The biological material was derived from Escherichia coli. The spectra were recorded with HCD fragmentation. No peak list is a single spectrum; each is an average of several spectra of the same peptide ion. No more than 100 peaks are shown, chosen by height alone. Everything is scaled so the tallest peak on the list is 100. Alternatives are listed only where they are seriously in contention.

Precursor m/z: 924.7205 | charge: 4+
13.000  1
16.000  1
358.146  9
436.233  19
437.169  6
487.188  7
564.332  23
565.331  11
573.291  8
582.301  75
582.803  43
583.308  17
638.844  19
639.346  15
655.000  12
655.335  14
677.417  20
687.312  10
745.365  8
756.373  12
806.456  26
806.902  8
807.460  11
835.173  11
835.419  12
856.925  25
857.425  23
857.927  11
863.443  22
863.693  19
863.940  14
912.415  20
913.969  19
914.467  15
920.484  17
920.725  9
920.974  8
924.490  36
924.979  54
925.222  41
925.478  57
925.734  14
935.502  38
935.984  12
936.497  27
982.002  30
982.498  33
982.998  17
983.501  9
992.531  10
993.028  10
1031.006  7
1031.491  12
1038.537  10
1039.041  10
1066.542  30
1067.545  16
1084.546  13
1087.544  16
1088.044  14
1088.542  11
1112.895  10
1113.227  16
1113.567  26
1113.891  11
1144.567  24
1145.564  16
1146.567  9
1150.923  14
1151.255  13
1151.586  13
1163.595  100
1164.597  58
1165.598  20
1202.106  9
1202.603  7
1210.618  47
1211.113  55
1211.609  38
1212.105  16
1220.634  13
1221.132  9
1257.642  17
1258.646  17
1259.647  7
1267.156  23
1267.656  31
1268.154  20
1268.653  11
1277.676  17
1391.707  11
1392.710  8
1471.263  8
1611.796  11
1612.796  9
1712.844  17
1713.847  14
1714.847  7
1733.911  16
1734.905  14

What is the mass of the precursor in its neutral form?
In daltons, 3694.853, from (m/z − 1.00728) × 4.

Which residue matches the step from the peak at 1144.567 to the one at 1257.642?
The spacing of 113.075 matches leucine or isoleucine (L/I), whose residue mass is 113.084.

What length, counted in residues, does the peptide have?
32 residues.

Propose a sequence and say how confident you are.
1. FVLSN[Deamidated]GHGSMLIYSLLHLTGYDLPMEELKNFR (99%)

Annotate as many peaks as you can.
y3 (436.233), y4 (564.332), y5 (677.417), y6 (806.456), y7 (935.502), y8 (1066.542), y9 (1163.595), y9^2 (582.301), y10^2 (638.844), y11 (1391.707), y13 (1611.796), y14 (1712.844), y14^2 (856.925), y16^2 (982.002), y16^3 (655.000), y17^2 (1038.537), y29^3 (1112.895), b7 (756.373), b11 (1144.567), b12 (1257.642), b16 (1733.911), b17^2 (935.984), b18^2 (992.531), b22^2 (1210.618), b23^2 (1267.156), y9-18^2 (573.291), b14-18^2 (745.365), b22-17^2 (1202.106), int(PME) (358.146), int(TGYD) (437.169), int(PMEE) (487.188), y4 M+1 (565.331), y9^2 M+1 (582.803), y9^2 M+2 (583.308), y10^2 M+1 (639.346), y16^3 M+1 (655.335), y6 M+1 (807.460), y14^2 M+1 (857.425), y14^2 M+2 (857.927), y7 M+1 (936.497), y16^2 M+1 (982.498), y16^2 M+2 (982.998), y16^2 M+3 (983.501), b18^2 M+1 (993.028), y17^2 M+1 (1039.041), y8 M+1 (1067.545), y29^3 M+1 (1113.227), y29^3 M+2 (1113.567), y29^3 M+3 (1113.891), b11 M+1 (1145.564), b11 M+2 (1146.567), y9 M+1 (1164.597), y9 M+2 (1165.598), b22-17^2 M+1 (1202.603), b22^2 M+1 (1211.113), b22^2 M+2 (1211.609), b22^2 M+3 (1212.105), b12 M+1 (1258.646), b12 M+2 (1259.647), b23^2 M+1 (1267.656), b23^2 M+2 (1268.154), b23^2 M+3 (1268.653), y11 M+1 (1392.710), y13 M+1 (1612.796), y14 M+1 (1713.847), y14 M+2 (1714.847), b16 M+1 (1734.905)

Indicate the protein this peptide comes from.
Transketolase 1 (tktA, P27302), residues 60 to 91.

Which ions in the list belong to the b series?
b7, b11, b12, b16, b17, b18, b22 and b23.

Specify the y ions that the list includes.
y3, y4, y5, y6, y7, y8, y9, y10, y11, y13, y14, y16, y17 and y29.